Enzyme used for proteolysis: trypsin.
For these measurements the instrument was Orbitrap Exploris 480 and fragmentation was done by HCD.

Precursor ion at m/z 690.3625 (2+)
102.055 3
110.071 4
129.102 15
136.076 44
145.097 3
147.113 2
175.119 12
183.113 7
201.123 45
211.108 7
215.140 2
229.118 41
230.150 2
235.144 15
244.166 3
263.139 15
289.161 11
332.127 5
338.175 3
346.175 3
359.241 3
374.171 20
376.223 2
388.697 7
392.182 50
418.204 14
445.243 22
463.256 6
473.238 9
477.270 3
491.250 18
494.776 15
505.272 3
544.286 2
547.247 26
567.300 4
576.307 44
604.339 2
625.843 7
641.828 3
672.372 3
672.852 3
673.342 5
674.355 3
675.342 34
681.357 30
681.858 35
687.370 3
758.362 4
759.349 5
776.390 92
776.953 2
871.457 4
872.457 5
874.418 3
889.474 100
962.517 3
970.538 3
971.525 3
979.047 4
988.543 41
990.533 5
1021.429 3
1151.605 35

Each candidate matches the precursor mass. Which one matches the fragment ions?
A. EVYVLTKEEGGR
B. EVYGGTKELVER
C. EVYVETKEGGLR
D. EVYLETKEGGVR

The answer is A. Matched b and y ions: 20 for A, 8 for B, 11 for C and 9 for D.

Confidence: high
Identified fragments: 889.474: y8, 776.390: y7, 392.182: b3, 201.123: a2, 576.307: y10++, 136.076: imm(Y), 229.118: b2, 988.543: y9, 681.858: prec-H2O++ isotope, 1151.605: y10, 675.342: y6, 681.357: prec-H2O++, 547.247: y5, 445.243: y8++, 374.171: b3-H2O, 491.250: b4, 263.139: int(VY), 235.144: int(VY-CO), 494.776: y9++, 418.204: y4, 175.119: y1, 289.161: y3, 473.238: b4-H2O, 625.843: y11++, 211.108: b2-H2O, 388.697: y7++, 463.256: a4, 871.457: y8-H2O, 567.300: y10-H2O++, 970.538: y9-H2O, 477.270: int(YVLT), 102.055: a1, 687.370: b6-H2O, 338.175: y6++, 962.517: b8, 230.150: int(TK), 215.140: int(LT), 604.339: b5, 376.223: int(YVL)